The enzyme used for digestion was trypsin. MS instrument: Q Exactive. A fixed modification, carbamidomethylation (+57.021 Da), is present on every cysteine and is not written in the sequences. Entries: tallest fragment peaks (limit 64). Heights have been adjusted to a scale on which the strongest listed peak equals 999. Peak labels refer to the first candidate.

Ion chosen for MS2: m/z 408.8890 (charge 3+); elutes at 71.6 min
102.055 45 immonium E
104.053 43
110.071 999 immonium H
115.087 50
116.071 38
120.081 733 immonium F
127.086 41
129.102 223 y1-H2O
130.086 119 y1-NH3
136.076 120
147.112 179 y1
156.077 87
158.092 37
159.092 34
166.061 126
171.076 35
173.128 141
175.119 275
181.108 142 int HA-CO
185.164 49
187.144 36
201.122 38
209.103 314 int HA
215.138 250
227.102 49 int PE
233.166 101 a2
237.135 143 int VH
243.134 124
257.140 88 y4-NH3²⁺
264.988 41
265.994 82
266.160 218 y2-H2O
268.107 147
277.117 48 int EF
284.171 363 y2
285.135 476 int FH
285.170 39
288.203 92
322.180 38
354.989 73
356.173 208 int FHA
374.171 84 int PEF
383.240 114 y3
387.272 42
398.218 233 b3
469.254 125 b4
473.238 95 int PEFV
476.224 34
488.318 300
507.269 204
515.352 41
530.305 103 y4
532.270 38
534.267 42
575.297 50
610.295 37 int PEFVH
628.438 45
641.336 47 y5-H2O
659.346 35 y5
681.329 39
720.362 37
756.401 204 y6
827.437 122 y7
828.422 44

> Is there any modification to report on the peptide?
No, there is none to report.

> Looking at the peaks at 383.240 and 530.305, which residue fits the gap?
Delta = 147.065; match: phenylalanine (F) (residue mass 147.068).

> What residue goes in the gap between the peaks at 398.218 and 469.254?
Observed 71.036, residue mass 71.037, matched to alanine (A).

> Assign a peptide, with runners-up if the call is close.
{"LFHAPEFVHK": 0.99}

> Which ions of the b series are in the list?
b3 and b4.